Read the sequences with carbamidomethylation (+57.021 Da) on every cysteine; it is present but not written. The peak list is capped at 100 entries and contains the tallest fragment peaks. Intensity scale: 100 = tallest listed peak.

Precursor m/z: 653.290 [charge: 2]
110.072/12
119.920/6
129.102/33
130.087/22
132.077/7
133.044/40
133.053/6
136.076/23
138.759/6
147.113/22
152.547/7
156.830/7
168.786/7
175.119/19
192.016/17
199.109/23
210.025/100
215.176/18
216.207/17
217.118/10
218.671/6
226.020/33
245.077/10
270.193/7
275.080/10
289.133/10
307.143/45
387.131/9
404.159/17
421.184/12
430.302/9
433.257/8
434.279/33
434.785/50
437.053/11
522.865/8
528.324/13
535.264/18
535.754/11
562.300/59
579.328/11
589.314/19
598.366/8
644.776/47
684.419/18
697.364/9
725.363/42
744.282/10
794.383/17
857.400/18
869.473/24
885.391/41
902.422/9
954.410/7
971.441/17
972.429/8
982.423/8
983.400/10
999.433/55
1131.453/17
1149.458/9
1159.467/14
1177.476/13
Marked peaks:
129.102: y1-H2O+
130.087: y1-NH3+
133.044: Imm-C(cam)
136.076: Imm-Y
147.113: y1+
270.193: b2+
289.133: y2-H2O+
307.143: y2+
404.159: y3-NH3+
421.184: y3+
433.257: b3+
562.300: b4+
644.776: prec-NH3++
697.364: a5+
725.363: b5+
744.282: y5+
857.400: a6+
885.391: b6+
971.441: a7+
999.433: b7+
1131.453: y8-H2O+
1159.467: b8+
Shortlist:
#1 RLYEYCNCK	99%
Chemical formula: C55H84N16O17S2
Bonds covered: 7 of 8

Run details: The protease used was trypsin. The spectra come from Q Exactive, and fragmentation was by HCD.